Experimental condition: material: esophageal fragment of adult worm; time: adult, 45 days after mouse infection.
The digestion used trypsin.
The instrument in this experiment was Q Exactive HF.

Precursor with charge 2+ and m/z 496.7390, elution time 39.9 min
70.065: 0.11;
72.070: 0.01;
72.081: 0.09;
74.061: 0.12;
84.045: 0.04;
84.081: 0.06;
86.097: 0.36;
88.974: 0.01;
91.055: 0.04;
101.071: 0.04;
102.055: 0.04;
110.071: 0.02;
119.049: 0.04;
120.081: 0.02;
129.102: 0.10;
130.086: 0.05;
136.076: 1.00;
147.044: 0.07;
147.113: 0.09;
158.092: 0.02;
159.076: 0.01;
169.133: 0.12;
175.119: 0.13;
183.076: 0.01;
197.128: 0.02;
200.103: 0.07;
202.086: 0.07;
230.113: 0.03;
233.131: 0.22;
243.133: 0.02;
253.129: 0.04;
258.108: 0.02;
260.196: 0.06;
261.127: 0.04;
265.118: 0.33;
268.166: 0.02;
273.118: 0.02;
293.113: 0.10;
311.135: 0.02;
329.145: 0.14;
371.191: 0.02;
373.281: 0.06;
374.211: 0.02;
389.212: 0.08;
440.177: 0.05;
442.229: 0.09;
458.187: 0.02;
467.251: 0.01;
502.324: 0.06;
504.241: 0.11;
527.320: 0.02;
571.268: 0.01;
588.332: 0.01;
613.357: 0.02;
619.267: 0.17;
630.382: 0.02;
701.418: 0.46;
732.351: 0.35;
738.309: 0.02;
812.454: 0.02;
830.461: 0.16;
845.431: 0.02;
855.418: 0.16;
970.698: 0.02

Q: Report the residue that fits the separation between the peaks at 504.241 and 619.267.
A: The step is 115.026; aspartate (D) has residue mass 115.027 and matches it.

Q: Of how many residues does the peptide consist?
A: The peptide is 8 residues long.

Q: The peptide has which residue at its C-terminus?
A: Arginine (R)

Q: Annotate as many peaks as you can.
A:
175.119 y1+ +R
389.212 y3+ +VD
504.241 y4+ +D
619.267 y5+ +D
732.351 y6+ +L
845.431 y7+ +L
261.127 b2+ +M(+15.99)L
374.211 b3+ +L
158.092 y1-NH3+
273.118 y2-NH3+
197.128 b2-CH4SO+
233.131 a2+
72.081 imm. V
86.097 imm. L/I

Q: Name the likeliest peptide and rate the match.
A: M(+15.99)LLDDVDR (99%)
Likely also present: YEAQELLK (2+), giving y1+ 147.113, y2+ 260.196, b2+ 293.113, y3+ 373.281, y4+ 502.324, y5+ 630.382, y6+ 701.418, y7+ 830.461